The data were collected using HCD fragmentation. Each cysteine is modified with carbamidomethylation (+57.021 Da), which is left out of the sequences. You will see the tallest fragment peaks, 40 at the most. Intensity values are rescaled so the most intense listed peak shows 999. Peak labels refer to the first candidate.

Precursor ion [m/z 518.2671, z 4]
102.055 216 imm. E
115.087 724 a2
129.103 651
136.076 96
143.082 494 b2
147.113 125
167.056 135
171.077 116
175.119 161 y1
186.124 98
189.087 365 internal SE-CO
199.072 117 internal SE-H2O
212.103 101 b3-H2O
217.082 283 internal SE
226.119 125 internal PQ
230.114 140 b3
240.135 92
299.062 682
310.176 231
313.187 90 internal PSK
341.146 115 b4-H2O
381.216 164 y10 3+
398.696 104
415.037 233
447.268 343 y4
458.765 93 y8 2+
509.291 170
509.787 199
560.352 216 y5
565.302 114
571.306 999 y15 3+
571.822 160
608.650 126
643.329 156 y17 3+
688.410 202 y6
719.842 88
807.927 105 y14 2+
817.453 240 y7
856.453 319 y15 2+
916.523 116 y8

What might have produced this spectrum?
AASEPSKEEPQVEQLGSKR
Estimated confidence: secure

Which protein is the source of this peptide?
Uncharacterized protein C6orf47 (C6orf47, O95873), residues 69 to 87.

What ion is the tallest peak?
m/z 571.306 is y15 3+: the last 15 residues (PSKEEPQVEQLGSKR), charge 3+.